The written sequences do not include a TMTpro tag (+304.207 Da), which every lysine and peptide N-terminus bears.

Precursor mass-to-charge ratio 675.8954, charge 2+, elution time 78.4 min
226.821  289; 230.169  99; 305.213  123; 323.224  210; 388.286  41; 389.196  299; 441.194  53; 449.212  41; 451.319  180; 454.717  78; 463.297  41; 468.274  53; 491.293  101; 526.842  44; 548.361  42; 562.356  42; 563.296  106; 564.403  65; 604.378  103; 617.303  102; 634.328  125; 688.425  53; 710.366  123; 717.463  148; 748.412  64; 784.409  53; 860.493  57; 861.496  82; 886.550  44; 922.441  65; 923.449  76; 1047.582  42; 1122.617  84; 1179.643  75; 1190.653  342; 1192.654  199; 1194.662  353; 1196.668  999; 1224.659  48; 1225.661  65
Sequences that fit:
1. WLLPAYQR | 0.90
Mods: only the fixed ones
Explained intensity: 16%
Cleavages seen: 3 of 7
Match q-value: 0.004
Order not shown by the fragments: P4-R8
Annotated peaks:
226.821  289 [unassigned]; 230.169  99 [unassigned]; 305.213  123 [intact tag]; 323.224  210 [unassigned]; 388.286  41 [unassigned]; 389.196  299 [unassigned]; 441.194  53 [unassigned]; 449.212  41 [y(3)-NH3]; 451.319  180 [unassigned]; 454.717  78 [unassigned]; 463.297  41 [a(1)]; 468.274  53 [unassigned]; 491.293  101 [b(1)]; 526.842  44 [unassigned]; 548.361  42 [unassigned]; 562.356  42 [unassigned]; 563.296  106 [unassigned]; 564.403  65 [unassigned]; 604.378  103 [b(2)]; 617.303  102 [y(5)-NH3]; 634.328  125 [y(5)]; 688.425  53 [unassigned]; 710.366  123 [unassigned]; 717.463  148 [b(3)]; 748.412  64 [unassigned]; 784.409  53 [unassigned]; 860.493  57 [y(7)]; 861.496  82 [unassigned]; 886.550  44 [unassigned]; 922.441  65 [unassigned]; 923.449  76 [unassigned]; 1047.582  42 [unassigned]; 1122.617  84 [unassigned]; 1179.643  75 [unassigned]; 1190.653  342 [unassigned]; 1192.654  199 [unassigned]; 1194.662  353 [unassigned]; 1196.668  999 [unassigned]; 1224.659  48 [unassigned]; 1225.661  65 [unassigned]

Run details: The proteins had been digested by trypsin. The mass spectrometer was Orbitrap Fusion Lumos.